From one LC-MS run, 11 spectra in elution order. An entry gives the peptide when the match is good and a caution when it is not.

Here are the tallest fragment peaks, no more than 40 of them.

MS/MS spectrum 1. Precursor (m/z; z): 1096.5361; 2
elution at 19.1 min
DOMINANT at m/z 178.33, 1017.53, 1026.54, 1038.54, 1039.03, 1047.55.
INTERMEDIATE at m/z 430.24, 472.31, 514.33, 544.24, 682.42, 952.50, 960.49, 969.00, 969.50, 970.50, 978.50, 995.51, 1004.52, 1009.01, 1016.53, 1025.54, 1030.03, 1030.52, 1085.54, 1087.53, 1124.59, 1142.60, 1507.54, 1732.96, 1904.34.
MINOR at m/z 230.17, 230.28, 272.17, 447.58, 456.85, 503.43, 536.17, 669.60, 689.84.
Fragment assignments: 272.17: y2 +PR; 430.24: y4 +AS; 970.50: y9; 1085.54: y10 +D; 514.33: b3 +[+229.1629]-AGR; 978.50: b7; 689.84: b10²⁺ +EDR; 952.50: y9-H2O; 682.42: b5-H3PO4; 960.49: b7-H2O; 1124.59: b9-H3PO4; 1047.55: precursor-H3PO4²⁺; 1087.53: precursor-H2O²⁺; 230.17: cleaved tag
Proposed peptide: [+229.1629]-AGRVS[+79.9663]PTEDRGTPEASPR
Confidence: more likely than not
Not ruled out: [+229.1629]-AGRVSPT[+79.9663]EDRGTPEASPR [less likely]

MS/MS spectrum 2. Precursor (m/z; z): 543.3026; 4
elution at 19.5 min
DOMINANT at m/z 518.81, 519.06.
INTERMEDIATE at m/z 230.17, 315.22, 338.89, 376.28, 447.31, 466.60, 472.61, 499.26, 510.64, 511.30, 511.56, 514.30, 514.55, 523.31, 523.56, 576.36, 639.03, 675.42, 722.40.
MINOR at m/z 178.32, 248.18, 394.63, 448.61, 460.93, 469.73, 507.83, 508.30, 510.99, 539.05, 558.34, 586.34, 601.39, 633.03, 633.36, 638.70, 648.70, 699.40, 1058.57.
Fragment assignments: 315.22: y3²⁺ +PK[+229.1629]R; 586.34: b4; 722.40: b11-H3PO4²⁺; 558.34: a4; 518.81: precursor-H3PO4⁴⁺; 539.05: precursor-NH3⁴⁺; 230.17: cleaved tag; 519.06: precursor-H3PO4⁴⁺ isotope
Proposed peptide: [+229.1629]-SATPGEK[+229.1629]SASS[+79.9663]PK[+229.1629]R
Confidence: about even
Not ruled out: [+229.1629]-SATPGEK[+229.1629]SAS[+79.9663]SPK[+229.1629]R [less likely]; [+229.1629]-SATPGEK[+229.1629]S[+79.9663]ASSPK[+229.1629]R [less likely]

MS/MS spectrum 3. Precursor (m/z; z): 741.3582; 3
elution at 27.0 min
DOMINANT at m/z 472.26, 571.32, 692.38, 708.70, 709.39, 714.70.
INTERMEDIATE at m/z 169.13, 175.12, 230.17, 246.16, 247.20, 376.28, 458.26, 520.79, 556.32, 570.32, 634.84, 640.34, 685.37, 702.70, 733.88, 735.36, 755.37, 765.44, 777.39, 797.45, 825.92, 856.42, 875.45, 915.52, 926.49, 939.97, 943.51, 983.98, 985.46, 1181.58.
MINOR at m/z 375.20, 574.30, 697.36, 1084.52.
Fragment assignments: 175.12: y1 +R; 246.16: y2 +A; 375.20: y3 +E; 571.32: y5 +PV; 943.51: b7; 472.26: b7²⁺; 520.79: b8²⁺ +P; 570.32: b9²⁺ +V; 634.84: b10²⁺ +E; 685.37: b11²⁺ +T; 640.34: y6-H3PO4; 755.37: y7-H3PO4; 856.42: y8-H3PO4; 985.46: y9-H3PO4; 1084.52: y10-H3PO4; 1181.58: y11-H3PO4; 797.45: b6-NH3; 926.49: b7-NH3; 733.88: b12-H2O²⁺; 777.39: b13-H3PO4²⁺; 825.92: b14-H3PO4²⁺; 875.45: b15-H3PO4²⁺; 939.97: b16-H3PO4²⁺; 915.52: a7; 708.70: precursor-H3PO4³⁺; 735.36: precursor-H2O³⁺; 230.17: cleaved tag
Proposed peptide: [+229.1629]-NRVGTGEPVETDS[+79.9663]PVEAR
Confidence: almost certain
Not ruled out: nothing close
Precursor mass error: -2.3 ppm

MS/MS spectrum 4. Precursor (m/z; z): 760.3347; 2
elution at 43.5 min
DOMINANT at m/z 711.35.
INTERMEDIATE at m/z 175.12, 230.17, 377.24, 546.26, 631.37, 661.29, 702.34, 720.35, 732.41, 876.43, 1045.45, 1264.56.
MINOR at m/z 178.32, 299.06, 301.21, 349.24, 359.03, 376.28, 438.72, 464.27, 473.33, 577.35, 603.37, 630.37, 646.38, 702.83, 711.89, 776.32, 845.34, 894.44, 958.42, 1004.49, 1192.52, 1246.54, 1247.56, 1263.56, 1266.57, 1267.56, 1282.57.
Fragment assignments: 175.12: y1 +R; 546.26: y4 +QNE; 661.29: y5 +D; 776.32: y6 +D; 377.24: b1 +[+229.1629]-F; 464.27: b2 +S; 577.35: b3 +L; 845.34: y7-H3PO4; 958.42: y8-H3PO4; 1045.45: y9-H3PO4; 646.38: b4-H3PO4; 876.43: b6-H3PO4; 1004.49: b7-H3PO4; 1247.56: b9-H3PO4; 349.24: a1; 711.35: precursor-H3PO4²⁺; 230.17: cleaved tag
Proposed peptide: [+229.1629]-FSLS[+79.9663]DDQNER
Confidence: almost certain
Not ruled out: nothing close
Precursor mass error: -0.4 ppm

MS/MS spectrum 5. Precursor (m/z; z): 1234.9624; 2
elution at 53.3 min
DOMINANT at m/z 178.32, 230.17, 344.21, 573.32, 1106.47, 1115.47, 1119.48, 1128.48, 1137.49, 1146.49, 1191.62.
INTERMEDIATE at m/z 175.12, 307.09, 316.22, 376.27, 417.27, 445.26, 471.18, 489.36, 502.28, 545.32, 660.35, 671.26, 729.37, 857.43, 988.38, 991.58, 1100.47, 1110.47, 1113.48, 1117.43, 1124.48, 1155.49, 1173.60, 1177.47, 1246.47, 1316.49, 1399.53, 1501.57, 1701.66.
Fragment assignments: 175.12: y1 +R; 471.18: y3 +FC[+45.9877]; 671.26: y5 +AE; 988.38: y8 +STE; 1117.43: y9 +E; 1246.47: y10 +E; 344.21: b1 +[+229.1629]-N; 445.26: b2 +T; 502.28: b3 +G; 573.32: b4 +A; 660.35: b5 +S; 307.09: y2-NH3; 729.37: b6-H3PO4; 857.43: b8-H3PO4; 316.22: a1; 417.27: a2; 545.32: a4; 230.17: cleaved tag
Proposed peptide: [+229.1629]-NTGASS[+79.9663]GATS[+79.9663]EESTEAEFC[+45.9877]R
Confidence: more likely than not
Not ruled out: [+229.1629]-NTGASS[+79.9663]GAT[+79.9663]SEESTEAEFC[+45.9877]R [less likely]

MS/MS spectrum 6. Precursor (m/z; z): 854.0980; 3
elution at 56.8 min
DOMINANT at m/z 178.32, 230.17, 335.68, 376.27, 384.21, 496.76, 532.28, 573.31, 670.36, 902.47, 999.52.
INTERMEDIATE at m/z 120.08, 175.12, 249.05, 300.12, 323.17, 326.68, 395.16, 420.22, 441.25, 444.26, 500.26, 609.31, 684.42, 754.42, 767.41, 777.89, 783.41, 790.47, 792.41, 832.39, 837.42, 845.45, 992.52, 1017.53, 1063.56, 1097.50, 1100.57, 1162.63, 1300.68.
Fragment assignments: 175.12: y1 +R; 1097.50: y11; 444.26: b2 +[+229.1629]-VD; 573.31: b3 +E; 670.36: b4 +P; 767.41: b5 +P; 992.52: b7 +PQ; 1063.56: b8 +A; 1162.63: b9 +V; 845.45: y9-H3PO4; 902.47: y10-H3PO4; 999.52: y11-H3PO4; 500.26: y11-H3PO4²⁺; 1100.57: y12-H3PO4; 1300.68: y14-H3PO4; 323.17: int PPQ; 420.22: int PPPQ; 230.17: cleaved tag
Proposed peptide: [+229.1629]-VDEPPPQAVSLTPGGVS[+79.9663]SSALSR
Confidence: less likely
Not ruled out: [+229.1629]-VDEPPPQAVSLTPGGVSS[+79.9663]SALSR [less likely]; [+229.1629]-VDEPPPQAVSLTPGGVSSS[+79.9663]ALSR [less likely]; [+229.1629]-VDEPPPQAVSLTPGGVSSSALS[+79.9663]R [less likely]

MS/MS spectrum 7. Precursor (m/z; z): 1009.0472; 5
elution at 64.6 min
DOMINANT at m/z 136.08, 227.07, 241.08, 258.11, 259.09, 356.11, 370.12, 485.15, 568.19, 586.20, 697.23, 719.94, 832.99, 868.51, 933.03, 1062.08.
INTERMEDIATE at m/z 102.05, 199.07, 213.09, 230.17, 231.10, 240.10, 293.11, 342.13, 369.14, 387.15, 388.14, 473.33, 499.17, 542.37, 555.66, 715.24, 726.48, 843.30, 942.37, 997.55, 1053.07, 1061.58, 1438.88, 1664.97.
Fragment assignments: 473.33: y2 +PK[+229.1629]; 726.48: y4 +PR; 542.37: y5²⁺ +K[+229.1629]; 1438.88: y8 +PEE; 719.94: y8²⁺; 1664.97: y10 +PE; 832.99: y10²⁺; 555.66: y10³⁺; 868.51: y11²⁺ +A; 933.03: y12²⁺ +E; 997.55: y13²⁺ +E; 1061.58: y14²⁺ +Q; 1053.07: y14-NH3²⁺; 227.07: b2-H3PO4; 356.11: b3-H3PO4; 485.15: b4-H3PO4; 586.20: b5-H3PO4; 715.24: b6-H3PO4; 843.30: b7-H3PO4; 942.37: b8-H3PO4; 213.09: int ET-H2O; 231.10: int ET; 240.10: int EQ-H2O; 241.08: int EE-H2O; 258.11: int EQ; 259.09: int EE; 293.11: int YE; 369.14: int EEQ-H2O; 370.12: int EEE-H2O; 387.15: int EEQ; 388.14: int EEE; 102.05: imm(E); 136.08: imm(Y); 230.17: cleaved tag; 1062.08: y14²⁺ isotope
Proposed peptide: [+42.0106]-S[+79.9663]DEETEQVEEQYEEEEEAQEEEVQEEAPEPEEK[+229.1629]PRPK[+229.1629]
Confidence: highly likely
Not ruled out: nothing close
Precursor mass error: +0.4 ppm

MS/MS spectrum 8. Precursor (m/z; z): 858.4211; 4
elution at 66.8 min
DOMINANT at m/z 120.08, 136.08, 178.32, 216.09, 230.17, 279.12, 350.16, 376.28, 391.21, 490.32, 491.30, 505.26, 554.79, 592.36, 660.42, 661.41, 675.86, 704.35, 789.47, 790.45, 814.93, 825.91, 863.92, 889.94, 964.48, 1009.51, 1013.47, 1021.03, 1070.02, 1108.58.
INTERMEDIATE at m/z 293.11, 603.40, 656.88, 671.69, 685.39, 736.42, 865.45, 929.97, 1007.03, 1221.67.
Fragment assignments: 376.28: y1 +K[+229.1629]; 490.32: y2 +N; 603.40: y3 +L; 660.42: y4 +G; 789.47: y5 +E; 863.92: b12²⁺; 592.36: b7-H3PO4²⁺; 656.88: b8-H3PO4²⁺; 685.39: b9-H3PO4²⁺; 814.93: b12-H3PO4²⁺; 865.45: b13-H3PO4²⁺; 929.97: b14-H3PO4²⁺; 1013.47: b15-H3PO4²⁺; 1070.02: b16-H3PO4²⁺; 136.08: imm(Y); 230.17: cleaved tag
Proposed peptide: [+229.1629]-EGK[+229.1629]LS[+79.9663]LDEGGSDTES[+79.9663]LYEIEGLNK[+229.1629]
Confidence: highly likely
Not ruled out: nothing close
Precursor mass error: +3.0 ppm

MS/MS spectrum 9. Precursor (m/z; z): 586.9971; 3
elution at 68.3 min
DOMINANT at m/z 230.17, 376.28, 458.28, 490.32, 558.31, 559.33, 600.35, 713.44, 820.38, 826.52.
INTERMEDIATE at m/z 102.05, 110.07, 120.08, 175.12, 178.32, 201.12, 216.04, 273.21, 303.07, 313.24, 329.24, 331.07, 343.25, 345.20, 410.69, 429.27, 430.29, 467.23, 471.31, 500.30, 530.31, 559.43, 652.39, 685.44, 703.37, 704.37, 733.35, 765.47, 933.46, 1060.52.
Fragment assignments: 376.28: y1 +K[+229.1629]; 490.32: y2 +N; 733.35: y3 +Y[+79.9663]; 820.38: y4 +S; 410.69: y4²⁺; 933.46: y5 +L; 467.23: y5²⁺; 343.25: b1 +[+229.1629]-L; 471.31: b2 +Q; 600.35: b3 +E; 713.44: b4 +L; 826.52: b5 +I; 685.44: a4; 201.12: int LS; 303.07: int SY[+79.9663]-CO; 331.07: int SY[+79.9663]; 102.05: imm(E); 216.04: imm(Y(ph)); 230.17: cleaved tag
Proposed peptide: [+229.1629]-LQELILSY[+79.9663]NK[+229.1629]
Confidence: almost certain
Not ruled out: nothing close
Precursor mass error: -2.3 ppm

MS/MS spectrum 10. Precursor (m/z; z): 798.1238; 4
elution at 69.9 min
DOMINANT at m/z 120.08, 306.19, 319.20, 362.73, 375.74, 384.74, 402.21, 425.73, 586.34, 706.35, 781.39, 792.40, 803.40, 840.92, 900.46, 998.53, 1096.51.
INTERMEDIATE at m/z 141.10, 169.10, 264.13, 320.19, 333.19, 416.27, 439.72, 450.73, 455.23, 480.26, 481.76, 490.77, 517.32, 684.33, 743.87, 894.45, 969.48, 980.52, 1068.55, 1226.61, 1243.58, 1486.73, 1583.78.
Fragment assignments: 480.26: y4; 706.35: y6 +PE; 803.40: y7 +P; 402.21: y7²⁺; 900.46: y8 +P; 450.73: y8²⁺; 416.27: b2 +[+229.1629]-SV; 517.32: b3 +T; 894.45: b6 +S[+79.9663]PI; 1096.51: b8 +SD; 1243.58: b9 +F; 969.48: y9-H3PO4; 1068.55: y10-H3PO4; 1226.61: y12-H3PO4; 1486.73: y14-H3PO4; 743.87: y14-H3PO4²⁺; 1583.78: y15-H3PO4; 792.40: y15-H3PO4²⁺; 840.92: y16-H3PO4²⁺; 586.34: b4-H3PO4; 998.53: b8-H3PO4; 141.10: int PA-CO; 169.10: int PA; 455.23: int PPPY; 120.08: imm(F)
Proposed peptide: [+229.1629]-SVTS[+79.9663]PISDFPAPPPYSAVS[+79.9663]PPPEAFSR
Confidence: almost certain
Not ruled out: nothing close
Precursor mass error: -1.6 ppm

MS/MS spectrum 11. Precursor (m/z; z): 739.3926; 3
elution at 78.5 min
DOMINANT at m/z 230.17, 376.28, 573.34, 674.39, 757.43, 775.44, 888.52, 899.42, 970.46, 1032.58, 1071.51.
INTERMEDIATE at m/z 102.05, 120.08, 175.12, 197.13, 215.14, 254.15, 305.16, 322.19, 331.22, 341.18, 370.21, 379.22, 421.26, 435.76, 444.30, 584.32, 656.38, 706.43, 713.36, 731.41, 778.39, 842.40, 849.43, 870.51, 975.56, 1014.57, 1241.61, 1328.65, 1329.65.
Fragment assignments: 175.12: y1 +R; 322.19: y2 +F; 421.26: y3 +V; 584.32: y4 +Y; 713.36: y5 +E; 842.40: y6 +E; 899.42: y7 +G; 970.46: y8 +A; 1071.51: y9 +T; 1241.61: y11 +GL; 1328.65: y12 +S; 331.22: b1 +[+229.1629]-T; 444.30: b2 +L; 573.34: b3 +E; 674.39: b4 +T; 775.44: b5 +T; 888.52: b6 +I; 975.56: b7 +S; 1032.58: b8 +G; 305.16: y2-NH3; 656.38: b4-H2O; 757.43: b5-H2O; 870.51: b6-H2O; 1014.57: b8-H2O; 197.13: int TI-H2O; 215.14: int TI; 102.05: imm(E); 120.08: imm(F); 230.17: cleaved tag; 1329.65: y12 isotope
Proposed peptide: [+229.1629]-TLETTISGLTAGEEYVFR
Confidence: almost certain
Not ruled out: nothing close
Precursor mass error: -0.7 ppm

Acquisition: The sample was prepared from Mus musculus. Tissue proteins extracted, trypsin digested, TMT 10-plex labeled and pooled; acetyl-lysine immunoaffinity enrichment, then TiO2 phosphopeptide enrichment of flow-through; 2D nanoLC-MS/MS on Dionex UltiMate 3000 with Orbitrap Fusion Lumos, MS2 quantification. Recorded for this sample: strain: C57BL/6J; material: quadriceps muscle; extract: TiO2 phosphopeptide enrichment (acetyl-lysine flow-through); sex: female; mixed groups: young, aged, aged + Corylin, pooled reference. Proteins were subjected to digestion with trypsin. Tandem mass spectra were obtained on Orbitrap Fusion Lumos.